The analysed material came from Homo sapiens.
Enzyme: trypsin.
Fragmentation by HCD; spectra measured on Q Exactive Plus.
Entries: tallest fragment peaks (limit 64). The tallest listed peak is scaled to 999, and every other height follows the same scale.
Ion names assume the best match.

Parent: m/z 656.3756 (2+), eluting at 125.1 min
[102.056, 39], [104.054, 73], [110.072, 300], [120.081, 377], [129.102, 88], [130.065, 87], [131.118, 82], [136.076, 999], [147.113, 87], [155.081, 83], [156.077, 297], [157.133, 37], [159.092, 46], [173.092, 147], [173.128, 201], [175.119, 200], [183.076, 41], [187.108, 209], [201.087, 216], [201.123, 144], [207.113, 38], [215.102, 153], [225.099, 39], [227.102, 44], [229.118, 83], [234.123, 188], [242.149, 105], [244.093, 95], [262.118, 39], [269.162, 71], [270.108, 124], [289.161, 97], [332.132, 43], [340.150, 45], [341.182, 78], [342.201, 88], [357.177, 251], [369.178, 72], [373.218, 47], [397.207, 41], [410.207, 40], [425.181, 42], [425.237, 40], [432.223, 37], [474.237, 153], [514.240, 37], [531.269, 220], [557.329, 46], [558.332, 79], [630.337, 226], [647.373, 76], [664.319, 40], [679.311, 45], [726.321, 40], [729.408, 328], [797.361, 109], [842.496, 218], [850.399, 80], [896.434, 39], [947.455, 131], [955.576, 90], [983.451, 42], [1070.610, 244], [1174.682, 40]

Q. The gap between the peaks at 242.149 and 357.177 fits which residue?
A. The gap equals 115.028 and corresponds to aspartate (D), which has a residue mass of 115.027.

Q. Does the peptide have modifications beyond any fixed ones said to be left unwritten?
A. The answer is no.

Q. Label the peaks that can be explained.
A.
imm(M)	104.054
y1+	175.119
b2+	242.149
b3-NH3+	340.150
internal DLL	342.201
b3+	357.177
y4-NH3+	514.240
y4+	531.269
y5+	630.337
p-H2O++	647.373
y6+	729.408
y7+	842.496
y8+	955.576
y9+	1070.610

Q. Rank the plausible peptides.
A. LQDLLVVPMQR (99%)

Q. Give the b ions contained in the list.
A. b2 and b3.

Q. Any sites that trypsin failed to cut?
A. The peptide contains none.

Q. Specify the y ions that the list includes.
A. y1, y4, y5, y6, y7, y8 and y9.